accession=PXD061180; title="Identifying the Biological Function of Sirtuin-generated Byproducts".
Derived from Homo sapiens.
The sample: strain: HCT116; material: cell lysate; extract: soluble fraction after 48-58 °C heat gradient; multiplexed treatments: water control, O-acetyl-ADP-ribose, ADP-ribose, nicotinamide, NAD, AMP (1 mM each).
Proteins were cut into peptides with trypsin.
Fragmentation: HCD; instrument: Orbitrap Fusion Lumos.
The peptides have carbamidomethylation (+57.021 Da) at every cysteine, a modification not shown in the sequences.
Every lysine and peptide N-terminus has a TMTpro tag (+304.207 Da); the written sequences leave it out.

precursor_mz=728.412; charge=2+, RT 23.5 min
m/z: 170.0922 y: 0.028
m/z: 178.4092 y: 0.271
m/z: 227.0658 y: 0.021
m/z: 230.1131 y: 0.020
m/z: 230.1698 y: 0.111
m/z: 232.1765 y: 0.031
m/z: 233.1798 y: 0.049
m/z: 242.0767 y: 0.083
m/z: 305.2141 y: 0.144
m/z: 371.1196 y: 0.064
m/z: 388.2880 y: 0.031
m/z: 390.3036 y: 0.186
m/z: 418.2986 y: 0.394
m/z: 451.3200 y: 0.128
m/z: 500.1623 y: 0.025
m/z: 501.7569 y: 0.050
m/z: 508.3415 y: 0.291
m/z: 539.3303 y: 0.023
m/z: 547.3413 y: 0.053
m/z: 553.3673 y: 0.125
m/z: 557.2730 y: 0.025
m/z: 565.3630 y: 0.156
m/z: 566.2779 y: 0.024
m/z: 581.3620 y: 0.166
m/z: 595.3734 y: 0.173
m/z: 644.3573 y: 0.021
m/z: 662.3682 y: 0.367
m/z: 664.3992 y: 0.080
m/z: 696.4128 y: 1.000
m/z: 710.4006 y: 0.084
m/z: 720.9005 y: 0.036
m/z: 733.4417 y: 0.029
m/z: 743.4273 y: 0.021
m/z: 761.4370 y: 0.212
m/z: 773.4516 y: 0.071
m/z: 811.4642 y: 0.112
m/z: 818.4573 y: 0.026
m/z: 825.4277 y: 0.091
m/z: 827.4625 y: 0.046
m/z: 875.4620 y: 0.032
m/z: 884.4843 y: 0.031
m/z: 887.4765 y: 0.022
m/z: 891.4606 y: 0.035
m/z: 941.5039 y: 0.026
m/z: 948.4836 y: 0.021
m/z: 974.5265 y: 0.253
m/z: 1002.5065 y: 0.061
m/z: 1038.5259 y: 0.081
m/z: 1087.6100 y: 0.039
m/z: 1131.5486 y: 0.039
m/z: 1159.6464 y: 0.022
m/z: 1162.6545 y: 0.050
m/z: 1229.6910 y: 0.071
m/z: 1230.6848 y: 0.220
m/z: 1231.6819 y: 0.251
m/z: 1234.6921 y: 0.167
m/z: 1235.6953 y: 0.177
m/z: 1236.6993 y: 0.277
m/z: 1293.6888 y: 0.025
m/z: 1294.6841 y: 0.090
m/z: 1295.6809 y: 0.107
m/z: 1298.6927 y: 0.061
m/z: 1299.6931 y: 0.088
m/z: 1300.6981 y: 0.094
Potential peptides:
1. IYM[Oxidation]YGGK (near certain, 98%)
Molecular formula: C55[13C]14H108N10[15N]4O17S
Calculated mass: 1454.8089 Da
Protein: Attractin (ATRN, O75882)
Residues: 404-410
Observed mass: 1454.809 Da
Matched peaks: cleaved tag (305.21) | a1 (390.30) | b1 (418.30) | y1 (451.32) | y2 (508.34) | a2 (553.37) | y3 (565.36) | b2 (581.36) | b3-CH4SO (664.40) | precursor-CH4SO 2+ (696.41) | y5-CH4SO (811.46) | b4-CH4SO (827.46) | y5 (875.46) | b5-CH4SO (884.48) | b4 (891.46) | b6-CH4SO (941.50) | b5 (948.48) | y6-CH4SO (974.53) | y6 (1038.53)